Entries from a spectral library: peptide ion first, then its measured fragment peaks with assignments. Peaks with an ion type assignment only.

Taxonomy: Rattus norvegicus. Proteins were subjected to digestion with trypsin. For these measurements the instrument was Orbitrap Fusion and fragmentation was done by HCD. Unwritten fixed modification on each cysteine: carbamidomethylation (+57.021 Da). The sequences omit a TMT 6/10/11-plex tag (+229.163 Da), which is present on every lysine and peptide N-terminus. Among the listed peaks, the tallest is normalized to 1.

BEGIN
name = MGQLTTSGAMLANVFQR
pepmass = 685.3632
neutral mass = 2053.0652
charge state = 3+
Peak m/z & height & Annotation \\
120.0806 & 0.138 & Imm-F \\
158.0923 & 0.049 & y1-17 \\
175.1188 & 0.290 & y1 \\
186.0872 & 0.087 & internal GQ \\
186.1236 & 0.058 & internal NV-28 \\
197.1283 & 0.031 & internal LT-18 \\
214.1185 & 0.028 & internal NV \\
215.1389 & 0.028 & internal LT \\
216.0977 & 0.038 & internal SGA \\
217.1366 & 0.087 & internal ML-28 \\
230.1701 & 0.287 & whole tag \\
245.1315 & 0.038 & internal ML \\
276.1342 & 0.077 & internal FQ \\
285.1555 & 0.062 & internal ANV \\
286.1509 & 0.098 & y2-17 \\
299.1714 & 0.052 & internal GQL \\
303.1773 & 0.087 & y2 \\
361.2109 & 0.093 & b1 \\
400.2213 & 0.037 & b2-18 \\
418.2324 & 0.147 & b2 \\
433.2193 & 0.109 & y3-17 \\
450.2458 & 0.207 & y3 \\
518.2961 & 0.185 & a3 \\
546.2908 & 1.000 & b3 \\
549.3143 & 0.103 & y4 \\
631.3804 & 0.148 & a4 \\
646.3287 & 0.096 & y5-17 \\
659.3752 & 0.608 & b4 \\
663.3572 & 0.335 & y5 \\
717.3671 & 0.050 & y6-17 \\
734.3939 & 0.629 & y6 \\
742.4119 & 0.143 & b5-18 \\
760.4225 & 0.294 & b5 \\
830.4530 & 0.027 & y7-17 \\
843.4592 & 0.062 & b6-18 \\
847.4776 & 0.392 & y7 \\
861.4699 & 0.074 & b6 \\
930.4932 & 0.052 & b7-18 \\
948.5016 & 0.074 & b7 \\
978.5178 & 0.232 & y8 \\
987.5120 & 0.055 & b8-18 \\
1005.5232 & 0.244 & b8 \\
1048.5656 & 0.097 & a9 \\
1049.5592 & 0.116 & y9 \\
1076.5597 & 0.347 & b9 \\
1106.5757 & 0.156 & y10 \\
1193.6066 & 0.086 & y11 \\
1207.6000 & 0.069 & b10 \\
1294.6562 & 0.046 & y12 \\
END
Confidence: confident

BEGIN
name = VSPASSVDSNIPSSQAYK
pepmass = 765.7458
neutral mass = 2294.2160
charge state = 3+
Peak m/z & height & Annotation \\
136.0755 & 0.112 & Imm-Y \\
157.0969 & 0.069 & internal SP-28 \\
167.0812 & 0.060 & internal SP-18 \\
169.0973 & 0.039 & internal PA \\
175.0712 & 0.035 & internal SS \\
185.0919 & 0.063 & internal SP \\
203.0662 & 0.038 & internal DS \\
230.1700 & 1.000 & whole tag \\
256.1290 & 0.056 & internal SPA \\
287.1348 & 0.034 & internal SQA \\
301.2436 & 0.090 & a1 \\
302.1340 & 0.059 & internal SVD \\
329.2392 & 0.118 & b1 \\
376.2762 & 0.586 & y1 \\
398.2606 & 0.041 & b2-18 \\
416.2711 & 0.256 & b2 \\
471.2189 & 0.035 & internal PSSQA \\
539.3396 & 0.392 & y2 \\
556.3679 & 0.060 & a4 \\
584.3608 & 0.260 & b4 \\
610.3766 & 0.273 & y3 \\
643.3983 & 0.040 & a5 \\
653.3824 & 0.085 & b5-18 \\
671.3930 & 0.195 & b5 \\
721.4080 & 0.043 & y4-17 \\
730.4289 & 0.065 & a6 \\
738.4356 & 0.071 & y4 \\
740.4145 & 0.281 & b6-18 \\
758.4244 & 0.289 & b6 \\
825.4675 & 0.119 & y5 \\
829.4977 & 0.037 & a7 \\
857.4941 & 0.073 & b7 \\
912.4988 & 0.110 & y6 \\
972.5204 & 0.210 & b8 \\
1009.5522 & 0.492 & y7 \\
1059.5565 & 0.070 & b9 \\
1145.5983 & 0.066 & a10 \\
1155.5804 & 0.035 & b10-18 \\
1173.5940 & 0.221 & b10 \\
END
Confidence: confident

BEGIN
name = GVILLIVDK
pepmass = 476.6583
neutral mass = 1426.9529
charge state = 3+
Peak m/z & height & Annotation \\
230.1701 & 0.425 & whole tag \\
287.1913 & 0.044 & b1 \\
358.2657 & 0.126 & a2 \\
376.2764 & 0.495 & y1 \\
386.2608 & 0.339 & b2 \\
471.3500 & 0.098 & a3 \\
473.2915 & 0.030 & y2-18 \\
491.3031 & 0.540 & y2 \\
499.3446 & 0.795 & b3 \\
584.4341 & 0.086 & a4 \\
590.3718 & 0.456 & y3 \\
612.4285 & 1.000 & b4 \\
697.5178 & 0.050 & a5 \\
703.4560 & 0.107 & y4 \\
725.5131 & 0.358 & b5 \\
838.5965 & 0.029 & b6 \\
END
Confidence: confident

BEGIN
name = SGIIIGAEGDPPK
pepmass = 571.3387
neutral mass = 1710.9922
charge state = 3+
Peak m/z & height & Annotation \\
171.1127 & 0.024 & internal GI \\
173.0919 & 0.035 & internal AE-28 \\
185.0920 & 0.048 & internal DP-28 \\
201.0870 & 0.044 & internal AE \\
213.0870 & 0.033 & internal DP \\
230.1701 & 0.638 & whole tag \\
237.1679 & 0.206 & y2^2+ \\
242.1500 & 0.025 & internal IGA \\
258.1086 & 0.039 & internal GAE \\
284.0878 & 0.053 & internal EGD-18 \\
285.6944 & 0.414 & y3^2+ \\
302.0984 & 0.033 & internal EGD \\
317.2025 & 0.057 & b1 \\
374.2246 & 0.140 & b2 \\
376.2762 & 0.913 & y1 \\
459.3130 & 0.212 & a3 \\
473.3287 & 1.000 & y2 \\
487.3081 & 0.676 & b3 \\
552.3724 & 0.032 & y3-18 \\
600.3922 & 0.904 & b4 \\
685.4814 & 0.048 & a5 \\
713.4769 & 0.146 & b5 \\
770.4971 & 0.294 & b6 \\
813.5431 & 0.024 & a7 \\
841.5339 & 0.100 & b7 \\
970.5735 & 0.029 & b8 \\
1142.6217 & 0.068 & b10 \\
END
Confidence: confident